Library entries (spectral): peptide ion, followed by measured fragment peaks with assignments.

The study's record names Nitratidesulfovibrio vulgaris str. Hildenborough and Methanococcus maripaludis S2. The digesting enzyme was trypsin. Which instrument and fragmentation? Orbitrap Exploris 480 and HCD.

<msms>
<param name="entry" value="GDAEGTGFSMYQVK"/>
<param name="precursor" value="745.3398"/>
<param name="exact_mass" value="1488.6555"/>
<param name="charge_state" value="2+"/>
<mass>129.10 130.09 147.11 159.11 172.07 173.06 173.09 175.12 187.11 201.09 216.10 226.12 240.13 244.09 246.18 258.11 271.14 292.13 313.15 327.13 341.15 345.14 355.17 356.23 357.22 358.17 373.14 374.24 412.22 429.25 440.21 457.24 468.25 513.20 537.31 539.28 550.27 644.38 668.35 755.38 781.44 802.95 803.45 838.47 838.97 888.01 888.50 902.45 909.53 938.04 959.47 969.40 1023.57 1060.52 1068.47 1069.48 1099.53 1117.54 1137.64 1138.64 1228.57 1231.54 1246.59 1251.72</mass>
<relInt>17.8 6.9 14.4 56.1 13.7 11.6 6.2 8.5 22.5 21.0 6.5 14.3 7.8 32.7 12.6 7.3 17.6 7.0 6.5 11.1 8.4 6.2 10.8 7.3 6.3 15.5 9.9 13.6 7.5 5.9 11.7 13.2 8.3 7.7 22.7 6.4 8.4 14.5 12.4 46.8 19.2 32.1 100.0 18.7 61.7 9.0 40.9 20.8 14.4 10.1 63.5 6.4 14.5 24.5 6.6 6.6 14.6 68.0 11.5 17.1 6.8 8.2 10.7 6.8</relInt>
<ion>"y1-H2O" "y1-NH3" "y1" "" "" "b2" "" "" "" "" "a3" "" "" "b3" "y2" "int AEG" "" "int GFS" "" "" "" "a4" "" "y3-H2O" "y3-NH3" "" "b4" "y3" "" "" "" "" "" "b6-H2O" "y4" "" "y10-H2O^2+" "" "y5" "y6" "" "" "" "" "" "" "" "y7" "" "" "y8" "" "" "y9" "" "" "y10-H2O" "y10" "" "" "y11-H2O" "" "y11" ""</ion>
</msms>
Assignment confidence: almost certain

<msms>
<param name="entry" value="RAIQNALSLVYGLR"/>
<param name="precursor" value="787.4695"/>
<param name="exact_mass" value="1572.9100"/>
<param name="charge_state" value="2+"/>
<mass>101.07 102.06 104.05 110.07 120.08 129.10 130.09 136.08 143.12 147.11 157.11 157.13 159.08 159.09 173.13 175.12 185.13 185.17 187.07 197.13 200.14 201.13 215.14 235.14 328.20 418.74 475.29 491.26 518.65 533.82 641.34 654.37 691.72 737.15 757.94 759.42 766.46 769.42 770.45 778.47 778.95 781.73 784.42 822.13 854.48 859.81 896.83 902.84 967.57 982.53 991.59 1066.64 1067.62 1088.60 1091.58 1105.64 1229.72 1233.69 1286.73 1346.77 1371.81 1399.80 1417.83 1514.89</mass>
<relInt>5.2 4.6 3.5 9.1 14.4 29.2 3.6 14.0 3.5 4.9 5.0 5.3 3.7 3.5 3.3 25.1 5.2 4.5 4.3 3.0 2.9 3.6 3.0 3.0 5.1 4.1 5.6 7.7 3.5 3.7 3.5 3.3 2.9 3.7 2.9 5.2 5.5 4.3 6.3 14.7 100.0 3.3 3.4 3.9 3.6 5.2 2.8 5.4 5.4 3.3 3.9 13.8 3.5 3.7 8.0 4.0 6.1 3.5 5.2 3.9 4.7 9.3 8.9 3.3</relInt>
<ion>"immonium Q" "" "" "" "" "" "" "immonium Y" "" "" "y1-H2O" "int AI-CO" "" "" "int LS-CO" "y1" "int AI" "" "" "" "" "int LS" "" "" "y3-NH3" "b8-H2O^2+" "b9-H2O^2+" "y4-NH3" "" "b10^2+" "" "b6" "" "" "" "" "" "" "" "precursor-H2O^2+" "precursor-NH3^2+" "" "" "" "b8" "" "" "" "b9" "" "y9" "b10" "" "y10-NH3" "" "y10" "b11" "y11" "b12" "y12" "a13" "b13" "y13" ""</ion>
</msms>
Assignment confidence: almost certain